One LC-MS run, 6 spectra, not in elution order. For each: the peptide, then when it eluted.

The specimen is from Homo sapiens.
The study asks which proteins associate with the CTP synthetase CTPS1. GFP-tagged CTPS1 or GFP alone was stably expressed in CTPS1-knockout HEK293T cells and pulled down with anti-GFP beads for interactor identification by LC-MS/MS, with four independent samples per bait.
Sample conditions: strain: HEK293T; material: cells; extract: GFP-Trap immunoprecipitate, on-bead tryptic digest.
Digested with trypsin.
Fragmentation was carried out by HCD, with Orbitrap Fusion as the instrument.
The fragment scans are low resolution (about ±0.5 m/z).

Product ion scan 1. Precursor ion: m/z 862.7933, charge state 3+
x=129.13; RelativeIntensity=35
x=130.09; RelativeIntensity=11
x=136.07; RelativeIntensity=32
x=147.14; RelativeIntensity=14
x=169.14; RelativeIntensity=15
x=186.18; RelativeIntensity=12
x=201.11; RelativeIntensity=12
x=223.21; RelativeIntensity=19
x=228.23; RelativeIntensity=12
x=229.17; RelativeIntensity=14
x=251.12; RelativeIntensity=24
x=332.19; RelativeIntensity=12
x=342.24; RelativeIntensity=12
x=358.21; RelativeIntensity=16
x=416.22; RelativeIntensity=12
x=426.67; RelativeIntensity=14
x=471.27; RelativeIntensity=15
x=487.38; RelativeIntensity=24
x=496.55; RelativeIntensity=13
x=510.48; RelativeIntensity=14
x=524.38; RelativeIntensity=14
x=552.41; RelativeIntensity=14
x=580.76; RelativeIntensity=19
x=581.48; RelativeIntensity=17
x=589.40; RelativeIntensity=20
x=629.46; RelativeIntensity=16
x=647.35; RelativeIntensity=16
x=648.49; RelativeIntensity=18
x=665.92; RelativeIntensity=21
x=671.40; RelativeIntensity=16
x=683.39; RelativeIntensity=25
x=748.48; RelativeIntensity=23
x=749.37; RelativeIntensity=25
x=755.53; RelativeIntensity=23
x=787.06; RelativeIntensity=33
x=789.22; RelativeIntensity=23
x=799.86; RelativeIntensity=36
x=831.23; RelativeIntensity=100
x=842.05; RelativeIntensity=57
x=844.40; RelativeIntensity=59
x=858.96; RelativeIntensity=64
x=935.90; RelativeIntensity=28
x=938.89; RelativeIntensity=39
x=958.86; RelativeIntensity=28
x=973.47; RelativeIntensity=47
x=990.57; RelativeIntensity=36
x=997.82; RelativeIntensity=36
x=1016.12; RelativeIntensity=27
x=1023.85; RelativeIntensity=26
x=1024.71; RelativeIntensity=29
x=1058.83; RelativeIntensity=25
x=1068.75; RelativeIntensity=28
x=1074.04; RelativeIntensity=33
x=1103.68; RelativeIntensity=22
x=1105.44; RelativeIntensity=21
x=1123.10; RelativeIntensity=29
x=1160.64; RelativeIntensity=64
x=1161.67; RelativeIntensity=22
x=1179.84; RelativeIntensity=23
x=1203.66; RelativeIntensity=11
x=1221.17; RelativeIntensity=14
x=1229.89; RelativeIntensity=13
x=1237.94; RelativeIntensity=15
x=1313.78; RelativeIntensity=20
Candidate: IDLEAEKVSTVAGIGIQGTDKEGGAK - 99%
Identified fragments: y1-H2O (129.13), y1 (147.14), a2 or y2-NH3 (201.11), b2 (229.17), y4 (332.19), b3 (342.24), b4 (471.27), b5-H2O (524.38), y11++ (552.41), y6 (589.40), b13-H2O++ (648.49), y14++ (665.92), b6 (671.40), y23+++ (749.37), y24+++ (787.06), y20++ (958.86), y10-NH3 (973.47), y10 (990.57), y22++ (1058.83), y11 (1103.68), y23++ (1123.10), y12 (1160.64), y12 iso1 (1161.67), y24++ (1179.84), b13 (1313.78)
Recorded at 52.8 min

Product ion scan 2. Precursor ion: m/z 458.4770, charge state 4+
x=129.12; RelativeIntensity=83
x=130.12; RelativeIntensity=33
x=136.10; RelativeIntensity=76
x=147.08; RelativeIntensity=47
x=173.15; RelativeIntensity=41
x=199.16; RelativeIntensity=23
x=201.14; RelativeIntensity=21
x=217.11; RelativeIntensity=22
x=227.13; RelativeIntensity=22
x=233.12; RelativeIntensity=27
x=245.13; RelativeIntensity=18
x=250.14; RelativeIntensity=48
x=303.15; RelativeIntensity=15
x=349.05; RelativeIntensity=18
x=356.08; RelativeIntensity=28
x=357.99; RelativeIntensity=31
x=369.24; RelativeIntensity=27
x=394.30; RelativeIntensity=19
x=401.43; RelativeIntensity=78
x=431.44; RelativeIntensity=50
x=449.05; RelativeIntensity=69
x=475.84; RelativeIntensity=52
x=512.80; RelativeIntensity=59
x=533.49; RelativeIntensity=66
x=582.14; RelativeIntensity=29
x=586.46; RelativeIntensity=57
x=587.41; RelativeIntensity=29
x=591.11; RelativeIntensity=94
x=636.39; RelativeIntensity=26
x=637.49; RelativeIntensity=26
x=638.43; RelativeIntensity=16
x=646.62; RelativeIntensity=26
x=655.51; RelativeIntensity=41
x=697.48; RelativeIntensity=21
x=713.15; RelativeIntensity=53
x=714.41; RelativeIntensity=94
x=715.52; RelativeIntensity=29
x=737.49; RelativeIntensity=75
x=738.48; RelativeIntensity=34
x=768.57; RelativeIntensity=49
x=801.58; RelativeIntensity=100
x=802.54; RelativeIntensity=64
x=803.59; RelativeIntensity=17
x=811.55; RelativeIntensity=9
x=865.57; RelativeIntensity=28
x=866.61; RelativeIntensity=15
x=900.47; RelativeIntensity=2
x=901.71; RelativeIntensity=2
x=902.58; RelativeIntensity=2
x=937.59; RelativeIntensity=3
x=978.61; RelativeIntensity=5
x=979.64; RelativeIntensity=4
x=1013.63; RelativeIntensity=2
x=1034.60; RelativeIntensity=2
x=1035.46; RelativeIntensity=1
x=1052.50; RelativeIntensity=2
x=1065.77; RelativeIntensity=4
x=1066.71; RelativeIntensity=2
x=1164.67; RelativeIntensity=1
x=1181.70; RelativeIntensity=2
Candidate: NYEDEDSLKTLRYGK - 99%
Identified fragments: y1-H2O (129.12), Y immonium (136.10), y1 (147.08), a2 (250.14), y3-H2O (349.05), y9+++ (356.08), y6++ (369.24), y10+++ (394.30), y12+++ (475.84), y9++ (533.49), y10++ (591.11), y5 (636.39), y11-H2O++ or b11-NH3++ (646.62), y11++ (655.51), y12++ (713.15), y6 (737.49), y6 iso1 (738.48), y7 (865.57), y7 iso1 (866.61), y8 (978.61), y9 (1065.77), y9 iso1 (1066.71)
Recorded at 28.0 min

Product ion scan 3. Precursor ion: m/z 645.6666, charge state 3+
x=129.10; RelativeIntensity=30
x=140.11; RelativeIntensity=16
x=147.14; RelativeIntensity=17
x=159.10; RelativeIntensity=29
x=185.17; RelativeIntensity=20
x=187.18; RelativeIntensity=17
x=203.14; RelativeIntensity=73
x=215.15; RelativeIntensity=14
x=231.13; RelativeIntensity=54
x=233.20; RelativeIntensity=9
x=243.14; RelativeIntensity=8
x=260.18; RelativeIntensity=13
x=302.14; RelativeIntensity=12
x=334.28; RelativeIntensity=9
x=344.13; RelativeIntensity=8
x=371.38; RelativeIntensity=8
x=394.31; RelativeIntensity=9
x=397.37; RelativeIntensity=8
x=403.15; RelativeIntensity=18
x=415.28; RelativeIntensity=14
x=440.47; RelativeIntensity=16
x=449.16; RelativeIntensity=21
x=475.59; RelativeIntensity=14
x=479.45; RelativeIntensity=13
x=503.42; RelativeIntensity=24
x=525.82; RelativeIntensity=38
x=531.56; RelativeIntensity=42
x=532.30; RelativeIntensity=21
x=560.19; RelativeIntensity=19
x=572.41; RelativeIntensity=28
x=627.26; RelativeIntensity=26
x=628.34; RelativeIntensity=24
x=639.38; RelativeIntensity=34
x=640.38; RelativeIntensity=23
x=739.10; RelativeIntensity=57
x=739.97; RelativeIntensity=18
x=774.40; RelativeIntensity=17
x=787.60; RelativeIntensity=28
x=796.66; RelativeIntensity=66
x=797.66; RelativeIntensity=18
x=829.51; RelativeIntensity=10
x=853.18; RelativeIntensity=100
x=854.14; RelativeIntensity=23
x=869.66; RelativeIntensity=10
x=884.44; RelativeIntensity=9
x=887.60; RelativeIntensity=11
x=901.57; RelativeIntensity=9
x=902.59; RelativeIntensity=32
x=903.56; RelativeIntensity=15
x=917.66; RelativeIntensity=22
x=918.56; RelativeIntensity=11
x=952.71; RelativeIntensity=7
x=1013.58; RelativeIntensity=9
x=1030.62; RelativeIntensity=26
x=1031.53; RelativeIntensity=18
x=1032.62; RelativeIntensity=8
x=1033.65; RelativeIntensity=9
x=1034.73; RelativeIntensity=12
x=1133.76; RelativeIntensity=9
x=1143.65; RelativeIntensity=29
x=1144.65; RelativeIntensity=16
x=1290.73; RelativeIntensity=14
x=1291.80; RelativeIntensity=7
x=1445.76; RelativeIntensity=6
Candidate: TELDWFLQDLEREIK - 99%
Identified fragments: y1-H2O (129.10), y1 (147.14), W immonium (159.10), a2 (203.14), b2 (231.13), y2 (260.18), y6++ (394.31), y12+++ (531.56), y9++ (572.41), b5-H2O (627.26), precursor-H2O+++ (639.38), y11++ (739.10), y6 (787.60), y12++ (796.66), b13-H2O++ (829.51), y13++ (853.18), y7 (902.59), y7 iso1 (903.56), y14++ (917.66), y8-NH3 (1013.58), y8 (1030.62), y8 iso1 (1031.53), b8 (1033.65), y9 (1143.65), y9 iso1 (1144.65), y10 (1290.73), y10 iso1 (1291.80)
Recorded at 108.8 min

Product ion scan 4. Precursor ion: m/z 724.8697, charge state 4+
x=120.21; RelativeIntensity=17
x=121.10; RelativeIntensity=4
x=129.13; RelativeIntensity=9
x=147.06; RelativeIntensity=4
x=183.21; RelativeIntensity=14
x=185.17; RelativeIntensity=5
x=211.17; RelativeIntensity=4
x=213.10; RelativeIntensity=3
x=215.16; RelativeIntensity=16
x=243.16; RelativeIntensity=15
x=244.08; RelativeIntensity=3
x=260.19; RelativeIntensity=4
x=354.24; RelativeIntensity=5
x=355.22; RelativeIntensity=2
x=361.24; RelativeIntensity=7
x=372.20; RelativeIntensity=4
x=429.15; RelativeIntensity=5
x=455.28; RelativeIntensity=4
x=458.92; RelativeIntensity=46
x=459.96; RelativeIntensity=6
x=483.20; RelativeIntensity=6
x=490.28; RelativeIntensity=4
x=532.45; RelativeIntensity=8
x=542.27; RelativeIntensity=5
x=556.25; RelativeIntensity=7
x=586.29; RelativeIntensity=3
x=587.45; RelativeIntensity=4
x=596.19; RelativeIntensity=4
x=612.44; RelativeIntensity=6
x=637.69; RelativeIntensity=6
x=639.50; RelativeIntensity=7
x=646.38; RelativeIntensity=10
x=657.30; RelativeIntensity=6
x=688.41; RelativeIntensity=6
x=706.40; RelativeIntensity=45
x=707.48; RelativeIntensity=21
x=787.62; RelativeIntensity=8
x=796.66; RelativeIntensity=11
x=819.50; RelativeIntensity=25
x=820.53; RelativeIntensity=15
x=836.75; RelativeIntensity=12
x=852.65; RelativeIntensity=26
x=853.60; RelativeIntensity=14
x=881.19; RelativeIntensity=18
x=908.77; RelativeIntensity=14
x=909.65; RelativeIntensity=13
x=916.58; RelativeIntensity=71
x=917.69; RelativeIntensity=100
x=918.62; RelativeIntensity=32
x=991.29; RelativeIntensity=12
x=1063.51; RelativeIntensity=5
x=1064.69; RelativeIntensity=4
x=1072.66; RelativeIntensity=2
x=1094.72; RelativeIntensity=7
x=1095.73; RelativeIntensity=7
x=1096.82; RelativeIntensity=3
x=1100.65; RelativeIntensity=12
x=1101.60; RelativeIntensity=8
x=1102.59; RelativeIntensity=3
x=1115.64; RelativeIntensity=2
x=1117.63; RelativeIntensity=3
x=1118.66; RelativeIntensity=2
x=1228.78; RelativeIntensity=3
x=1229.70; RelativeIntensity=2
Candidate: LEETLTREQKEGAFSNFPISEETIK - 99%
Identified fragments: F immonium (120.21), y1-H2O (129.13), y1 (147.06), a2 (215.16), b2 (243.16), y2 (260.19), y3 (361.24), b3 (372.20), b4-H2O (455.28), y8++ (458.92), y4 (490.28), y9++ (532.45), b5 (586.29), y6-H2O (688.41), y6 (706.40), y6 iso1 (707.48), y7 (819.50), y7 iso1 (820.53), b16-H2O++ (908.77), y8 (916.58), b16++ (917.69), b17++ (991.29), y9 (1063.51), b9 (1100.65), b9 iso1 (1101.60), b10 (1228.78), b10 iso1 (1229.70)
Recorded at 57.7 min

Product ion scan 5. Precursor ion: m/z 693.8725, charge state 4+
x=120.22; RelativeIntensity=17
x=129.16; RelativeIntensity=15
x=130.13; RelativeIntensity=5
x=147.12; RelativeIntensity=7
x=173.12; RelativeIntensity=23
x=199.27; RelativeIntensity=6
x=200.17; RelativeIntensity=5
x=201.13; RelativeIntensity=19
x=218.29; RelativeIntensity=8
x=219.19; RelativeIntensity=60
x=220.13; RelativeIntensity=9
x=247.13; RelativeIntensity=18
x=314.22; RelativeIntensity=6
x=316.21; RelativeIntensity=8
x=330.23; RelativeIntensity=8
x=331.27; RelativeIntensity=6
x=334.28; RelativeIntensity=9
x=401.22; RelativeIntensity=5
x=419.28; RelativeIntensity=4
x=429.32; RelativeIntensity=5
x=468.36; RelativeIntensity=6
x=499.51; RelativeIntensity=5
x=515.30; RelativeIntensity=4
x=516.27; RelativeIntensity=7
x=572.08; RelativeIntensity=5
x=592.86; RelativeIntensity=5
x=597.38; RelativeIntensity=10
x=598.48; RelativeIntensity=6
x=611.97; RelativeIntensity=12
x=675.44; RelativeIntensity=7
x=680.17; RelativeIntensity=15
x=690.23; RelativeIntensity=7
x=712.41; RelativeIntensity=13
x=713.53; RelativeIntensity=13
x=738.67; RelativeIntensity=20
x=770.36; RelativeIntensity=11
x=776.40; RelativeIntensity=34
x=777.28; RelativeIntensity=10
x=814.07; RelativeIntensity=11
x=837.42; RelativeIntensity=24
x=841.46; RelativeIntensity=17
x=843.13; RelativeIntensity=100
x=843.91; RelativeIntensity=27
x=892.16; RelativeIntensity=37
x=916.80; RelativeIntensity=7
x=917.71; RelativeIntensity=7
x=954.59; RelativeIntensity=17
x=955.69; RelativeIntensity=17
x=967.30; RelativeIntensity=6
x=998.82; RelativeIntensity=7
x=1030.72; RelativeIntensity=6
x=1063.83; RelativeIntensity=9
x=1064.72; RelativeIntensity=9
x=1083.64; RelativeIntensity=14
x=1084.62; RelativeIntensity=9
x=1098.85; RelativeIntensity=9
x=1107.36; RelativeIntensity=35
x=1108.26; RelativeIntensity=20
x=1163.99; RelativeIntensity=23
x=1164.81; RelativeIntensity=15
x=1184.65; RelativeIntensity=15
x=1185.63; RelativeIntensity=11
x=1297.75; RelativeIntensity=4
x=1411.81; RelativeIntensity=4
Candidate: VFSIISSEKELKNLTELEDEHLAK - 99%
Identified fragments: F immonium (120.22), y1-H2O (129.16), y1 (147.12), y2-NH3 (201.13), y2 (218.29), a2 (219.19), b2 (247.13), y3-NH3 (314.22), b3-H2O (316.21), b3 (334.28), a4 (419.28), b4-H2O (429.32), y4 (468.36), y10++ (592.86), y5 (597.38), y6 (712.41), b13++ or y19+++ (738.67), y20+++ (776.40), y21+++ (814.07), y7 (841.46), y22+++ (843.13), y8 (954.59), y16++ (955.69), y18++ (1063.83), y9 (1083.64), y9 iso1 (1084.62), y19++ (1107.36), y20++ (1163.99), y10 (1184.65), y10 iso1 (1185.63), y11 (1297.75), y12 (1411.81)
Recorded at 70.0 min

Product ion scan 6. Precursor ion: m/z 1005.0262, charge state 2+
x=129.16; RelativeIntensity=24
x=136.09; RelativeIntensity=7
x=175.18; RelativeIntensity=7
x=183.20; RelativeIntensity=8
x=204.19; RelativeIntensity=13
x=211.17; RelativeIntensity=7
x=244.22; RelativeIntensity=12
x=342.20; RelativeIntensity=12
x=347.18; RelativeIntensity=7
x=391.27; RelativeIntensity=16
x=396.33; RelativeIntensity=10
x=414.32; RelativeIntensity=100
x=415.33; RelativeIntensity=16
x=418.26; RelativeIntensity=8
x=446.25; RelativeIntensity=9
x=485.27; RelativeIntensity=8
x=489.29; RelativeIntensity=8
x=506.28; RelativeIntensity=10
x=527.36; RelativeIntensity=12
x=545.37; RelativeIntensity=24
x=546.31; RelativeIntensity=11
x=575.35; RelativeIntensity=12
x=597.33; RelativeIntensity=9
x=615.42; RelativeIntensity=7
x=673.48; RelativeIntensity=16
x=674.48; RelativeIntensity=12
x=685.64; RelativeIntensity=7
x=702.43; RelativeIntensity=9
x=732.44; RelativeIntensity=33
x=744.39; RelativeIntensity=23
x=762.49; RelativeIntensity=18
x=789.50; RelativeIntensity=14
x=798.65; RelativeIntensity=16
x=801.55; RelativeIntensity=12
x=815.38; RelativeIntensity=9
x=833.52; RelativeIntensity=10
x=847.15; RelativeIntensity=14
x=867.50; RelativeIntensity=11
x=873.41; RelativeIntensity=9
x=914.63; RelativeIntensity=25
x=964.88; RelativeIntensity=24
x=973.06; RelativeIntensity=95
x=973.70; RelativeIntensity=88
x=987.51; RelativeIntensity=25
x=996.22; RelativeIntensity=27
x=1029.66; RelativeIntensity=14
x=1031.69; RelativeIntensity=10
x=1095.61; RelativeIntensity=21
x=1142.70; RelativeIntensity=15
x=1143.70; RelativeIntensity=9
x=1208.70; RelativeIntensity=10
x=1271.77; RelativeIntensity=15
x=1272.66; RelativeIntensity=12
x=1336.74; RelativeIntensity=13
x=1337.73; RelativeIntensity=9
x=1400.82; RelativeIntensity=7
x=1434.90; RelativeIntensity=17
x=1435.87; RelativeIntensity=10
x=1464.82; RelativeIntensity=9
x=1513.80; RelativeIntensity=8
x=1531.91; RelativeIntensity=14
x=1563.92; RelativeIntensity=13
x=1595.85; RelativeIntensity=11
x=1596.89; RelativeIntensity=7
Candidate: KAM(+15.99)VEYEIDLQKMPLGK - 99%
Identified fragments: y1-H2O (129.16), Y immonium (136.09), b2-NH3 (183.20), y2 (204.19), b3 (347.18), y4-H2O (396.33), y4 (414.32), y4 iso1 (415.33), a4 (418.26), b4 (446.25), y5-H2O (527.36), y5 (545.37), y5 iso1 (546.31), b5 (575.35), y6 (673.48), b13++ (798.65), y7 (801.55), b14++ (847.15), b7 (867.50), y8 (914.63), precursor-H2O++ (996.22), y9 (1029.66), b9 (1095.61), y10 (1142.70), y10 iso1 (1143.70), b10 (1208.70), y11 (1271.77), y11 iso1 (1272.66), b11 (1336.74), b11 iso1 (1337.73), y12 (1434.90), y12 iso1 (1435.87), b12 (1464.82), y13 (1563.92), b13 (1595.85), b13 iso1 (1596.89)
Recorded at 50.6 min